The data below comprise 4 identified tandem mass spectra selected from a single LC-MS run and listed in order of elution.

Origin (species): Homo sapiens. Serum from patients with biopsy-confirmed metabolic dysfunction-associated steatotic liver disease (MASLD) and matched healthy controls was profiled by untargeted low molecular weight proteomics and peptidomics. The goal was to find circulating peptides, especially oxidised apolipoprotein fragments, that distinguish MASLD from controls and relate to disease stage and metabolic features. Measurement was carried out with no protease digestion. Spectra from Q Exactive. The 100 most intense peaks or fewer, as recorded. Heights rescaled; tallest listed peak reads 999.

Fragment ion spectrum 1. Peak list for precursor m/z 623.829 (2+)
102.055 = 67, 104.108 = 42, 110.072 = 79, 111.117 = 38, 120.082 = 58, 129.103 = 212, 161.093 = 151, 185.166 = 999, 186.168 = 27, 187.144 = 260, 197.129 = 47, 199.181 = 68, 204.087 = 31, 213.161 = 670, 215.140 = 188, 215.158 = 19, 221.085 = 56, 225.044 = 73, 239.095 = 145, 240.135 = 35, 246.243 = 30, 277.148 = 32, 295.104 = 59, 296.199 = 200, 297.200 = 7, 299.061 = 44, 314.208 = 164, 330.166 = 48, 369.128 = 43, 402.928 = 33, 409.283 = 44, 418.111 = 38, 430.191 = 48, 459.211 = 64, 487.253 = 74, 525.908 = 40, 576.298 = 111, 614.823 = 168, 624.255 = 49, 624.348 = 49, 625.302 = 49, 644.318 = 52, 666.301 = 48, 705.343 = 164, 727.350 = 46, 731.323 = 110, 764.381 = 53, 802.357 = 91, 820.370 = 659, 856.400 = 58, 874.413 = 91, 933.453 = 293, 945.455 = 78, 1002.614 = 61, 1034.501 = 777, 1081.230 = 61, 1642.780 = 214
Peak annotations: 185.166 = a2, 1034.501 = y10, 213.161 = b2, 820.370 = y8, 933.453 = y9, 187.144 = internal-LT-CO, 296.199 = b3-H2O, 215.140 = internal-LT, 614.823 = precursor-H2O 2+, 705.343 = y7, 314.208 = b3, 161.093 = y2, 576.298 = y6, 802.357 = y8-H2O, 102.055 = immonium E, 459.211 = internal-TIDE, 330.166 = internal-TID, 430.191 = y5-H2O, 197.129 = internal-LT-H2O, 409.283 = b4-H2O, 186.168 = a2 13C, 297.200 = b3-H2O 13C
Candidate sequences:
#1 VLTIDEKGTEAA (99%)

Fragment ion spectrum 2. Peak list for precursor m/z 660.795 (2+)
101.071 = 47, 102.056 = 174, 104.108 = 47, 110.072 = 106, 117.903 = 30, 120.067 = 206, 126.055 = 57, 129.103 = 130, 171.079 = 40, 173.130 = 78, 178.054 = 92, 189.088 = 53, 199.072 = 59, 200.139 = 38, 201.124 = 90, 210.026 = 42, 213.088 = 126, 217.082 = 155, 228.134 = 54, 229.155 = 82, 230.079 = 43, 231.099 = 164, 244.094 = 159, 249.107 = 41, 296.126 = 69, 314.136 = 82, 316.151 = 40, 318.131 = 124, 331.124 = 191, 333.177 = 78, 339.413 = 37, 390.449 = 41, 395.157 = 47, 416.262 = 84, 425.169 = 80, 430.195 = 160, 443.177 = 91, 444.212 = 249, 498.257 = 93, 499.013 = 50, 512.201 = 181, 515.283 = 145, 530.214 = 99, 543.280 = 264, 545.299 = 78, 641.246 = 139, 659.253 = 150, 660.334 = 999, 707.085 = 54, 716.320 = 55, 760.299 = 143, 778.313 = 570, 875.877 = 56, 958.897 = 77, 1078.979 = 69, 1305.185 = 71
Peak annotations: 778.313 = y7, 543.280 = b5, 444.212 = b4, 120.067 = y1, 331.124 = internal-SDQ, 102.056 = y1-H2O, 231.099 = y2-H2O, 430.195 = internal-SDQV, 659.253 = internal-PDTESE, 515.283 = a5, 760.299 = y7-H2O, 318.131 = y3-H2O, 530.214 = internal-PDTES, 443.177 = internal-PDTE, 201.124 = b2, 314.136 = internal-PDT, 173.130 = a2, 296.126 = internal-PDT-H2O, 101.071 = immonium Q, 249.107 = y2, 316.151 = b3
Candidate sequences:
#1 LSDQVPDTESET (99%)

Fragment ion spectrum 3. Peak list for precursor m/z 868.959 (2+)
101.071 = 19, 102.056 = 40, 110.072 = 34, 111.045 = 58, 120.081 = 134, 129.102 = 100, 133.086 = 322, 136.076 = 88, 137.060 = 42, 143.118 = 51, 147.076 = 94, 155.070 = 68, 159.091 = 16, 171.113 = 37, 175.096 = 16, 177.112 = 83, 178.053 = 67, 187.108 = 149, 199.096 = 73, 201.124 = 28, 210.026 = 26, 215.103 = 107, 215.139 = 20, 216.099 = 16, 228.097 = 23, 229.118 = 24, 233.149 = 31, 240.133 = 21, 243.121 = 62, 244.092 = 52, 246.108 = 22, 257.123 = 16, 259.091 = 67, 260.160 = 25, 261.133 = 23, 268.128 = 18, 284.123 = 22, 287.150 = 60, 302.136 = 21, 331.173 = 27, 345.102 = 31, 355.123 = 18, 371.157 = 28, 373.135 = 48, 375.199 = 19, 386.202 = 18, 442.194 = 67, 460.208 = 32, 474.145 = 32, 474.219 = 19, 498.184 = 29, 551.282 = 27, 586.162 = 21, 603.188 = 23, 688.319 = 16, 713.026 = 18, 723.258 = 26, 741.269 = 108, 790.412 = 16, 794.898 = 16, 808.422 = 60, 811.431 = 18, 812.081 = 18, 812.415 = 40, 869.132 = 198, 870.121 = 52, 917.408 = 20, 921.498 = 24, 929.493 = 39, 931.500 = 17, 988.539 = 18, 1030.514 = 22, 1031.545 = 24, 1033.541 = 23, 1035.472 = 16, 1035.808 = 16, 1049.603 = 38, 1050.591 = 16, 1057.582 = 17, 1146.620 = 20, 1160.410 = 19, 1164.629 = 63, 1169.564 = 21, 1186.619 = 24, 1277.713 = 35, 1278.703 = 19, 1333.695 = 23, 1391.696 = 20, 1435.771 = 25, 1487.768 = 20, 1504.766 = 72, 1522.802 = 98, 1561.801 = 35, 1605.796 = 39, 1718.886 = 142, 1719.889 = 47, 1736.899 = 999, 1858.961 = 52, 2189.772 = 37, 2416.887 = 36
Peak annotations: 1736.899 = precursor, 187.108 = a2, 120.081 = immonium F, 215.103 = b2, 1522.802 = y14, 1504.766 = b14, 442.194 = b5-H2O, 1164.629 = y10, 808.422 = y7, 102.056 = immonium E, 929.493 = b9, 1605.796 = b15, 1049.603 = y9, 1277.713 = y11, 460.208 = b5, 233.149 = y2, 371.157 = b4-H2O, 551.282 = y5, 1435.771 = y13, 1186.619 = b11, 921.498 = y8, 228.097 = internal-SSA-H2O, 1333.695 = b12, 246.108 = internal-SSA, 284.123 = b3-H2O, 302.136 = b3, 215.139 = y2-H2O, 1146.620 = y10-H2O, 811.431 = y15 2+, 386.202 = y4-H2O, 1057.582 = b10, 794.898 = b15-NH3 2+, 790.412 = y7-H2O, 688.319 = b7
Candidate sequences:
#1 DVSSALDKLKEFGNTL (99%)

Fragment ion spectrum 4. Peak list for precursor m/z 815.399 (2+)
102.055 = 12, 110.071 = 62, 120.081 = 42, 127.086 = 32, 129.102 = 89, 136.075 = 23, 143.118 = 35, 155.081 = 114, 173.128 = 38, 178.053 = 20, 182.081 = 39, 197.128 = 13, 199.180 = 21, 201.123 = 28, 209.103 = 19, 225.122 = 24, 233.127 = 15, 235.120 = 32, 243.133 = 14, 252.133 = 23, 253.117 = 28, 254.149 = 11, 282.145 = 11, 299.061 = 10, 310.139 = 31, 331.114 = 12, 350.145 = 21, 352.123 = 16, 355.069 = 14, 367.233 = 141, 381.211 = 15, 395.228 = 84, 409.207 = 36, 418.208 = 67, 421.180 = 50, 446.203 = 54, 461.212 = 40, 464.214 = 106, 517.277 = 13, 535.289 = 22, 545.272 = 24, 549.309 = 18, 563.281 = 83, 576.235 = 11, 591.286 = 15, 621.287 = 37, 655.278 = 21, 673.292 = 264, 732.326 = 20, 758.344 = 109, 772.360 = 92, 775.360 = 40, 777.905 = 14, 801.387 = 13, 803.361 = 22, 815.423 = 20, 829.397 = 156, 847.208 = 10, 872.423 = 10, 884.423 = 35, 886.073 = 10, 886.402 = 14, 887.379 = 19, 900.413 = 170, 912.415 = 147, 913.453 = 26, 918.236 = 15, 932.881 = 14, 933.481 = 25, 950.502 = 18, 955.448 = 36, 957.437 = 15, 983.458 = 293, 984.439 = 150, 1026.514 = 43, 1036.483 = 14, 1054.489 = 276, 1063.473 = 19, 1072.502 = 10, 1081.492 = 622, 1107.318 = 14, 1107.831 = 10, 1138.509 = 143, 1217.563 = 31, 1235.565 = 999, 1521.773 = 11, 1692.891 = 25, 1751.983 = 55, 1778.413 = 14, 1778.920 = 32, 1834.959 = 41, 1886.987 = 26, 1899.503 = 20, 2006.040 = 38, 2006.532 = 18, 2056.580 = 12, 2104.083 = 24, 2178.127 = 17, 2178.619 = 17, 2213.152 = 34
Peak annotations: 1235.565 = y12, 1081.492 = y10, 673.292 = y6, 984.439 = y9, 1138.509 = y11, 367.233 = a4, 155.081 = internal-PG, 464.214 = internal-PGPPD, 772.360 = y7, 395.228 = b4, 563.281 = internal-PGPPDV, 110.071 = immonium H, 421.180 = internal-PDHA, 461.212 = y4, 182.081 = y1, 621.287 = internal-PPDVPD, 409.207 = internal-PPDV, 127.086 = internal-PG-CO, 310.139 = internal-PPD, 1217.563 = y12-H2O, 253.117 = y2, 225.122 = b2, 252.133 = internal-PGP, 136.075 = immonium Y, 655.278 = y6-H2O, 350.145 = internal-PDH, 1063.473 = y10-H2O, 887.379 = y8, 209.103 = internal-HA, 197.128 = a2, 576.235 = y5, 282.145 = b3, 254.149 = a3
Candidate sequences:
#1 (pyro)-QLGLPGPPDVPDHAAY (99%)